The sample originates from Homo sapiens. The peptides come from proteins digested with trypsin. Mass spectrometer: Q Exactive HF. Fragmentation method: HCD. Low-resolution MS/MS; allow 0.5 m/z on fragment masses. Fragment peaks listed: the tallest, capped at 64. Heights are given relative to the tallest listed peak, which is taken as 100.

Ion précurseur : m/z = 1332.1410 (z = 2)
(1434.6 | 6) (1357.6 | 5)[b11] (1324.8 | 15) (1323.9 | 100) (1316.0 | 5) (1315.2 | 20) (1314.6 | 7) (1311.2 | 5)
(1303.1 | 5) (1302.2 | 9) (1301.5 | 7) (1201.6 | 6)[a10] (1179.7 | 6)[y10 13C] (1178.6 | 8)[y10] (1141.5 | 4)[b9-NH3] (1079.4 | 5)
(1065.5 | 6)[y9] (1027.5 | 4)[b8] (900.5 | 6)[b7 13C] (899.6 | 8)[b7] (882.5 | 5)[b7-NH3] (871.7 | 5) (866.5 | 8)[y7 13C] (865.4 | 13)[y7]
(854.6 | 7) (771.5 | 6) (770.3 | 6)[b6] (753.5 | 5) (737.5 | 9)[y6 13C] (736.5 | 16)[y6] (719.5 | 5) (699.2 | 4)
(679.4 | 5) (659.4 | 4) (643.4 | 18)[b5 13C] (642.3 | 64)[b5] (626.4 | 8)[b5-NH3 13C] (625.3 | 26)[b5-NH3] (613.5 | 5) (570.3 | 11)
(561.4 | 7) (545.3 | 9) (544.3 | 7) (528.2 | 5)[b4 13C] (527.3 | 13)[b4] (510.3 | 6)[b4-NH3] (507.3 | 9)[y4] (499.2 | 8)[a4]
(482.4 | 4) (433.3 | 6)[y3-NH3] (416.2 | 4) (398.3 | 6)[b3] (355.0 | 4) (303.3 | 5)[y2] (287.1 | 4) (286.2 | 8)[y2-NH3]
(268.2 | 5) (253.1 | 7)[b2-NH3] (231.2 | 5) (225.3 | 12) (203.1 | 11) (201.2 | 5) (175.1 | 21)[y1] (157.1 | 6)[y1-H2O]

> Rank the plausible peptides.
RLQEDKEQMAQQLAEETQGFQR
ID confidence: secure

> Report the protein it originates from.
Plectin (PLEC, Q15149), residues 2482 to 2503.

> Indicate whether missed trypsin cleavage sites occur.
2: after R1 and K6.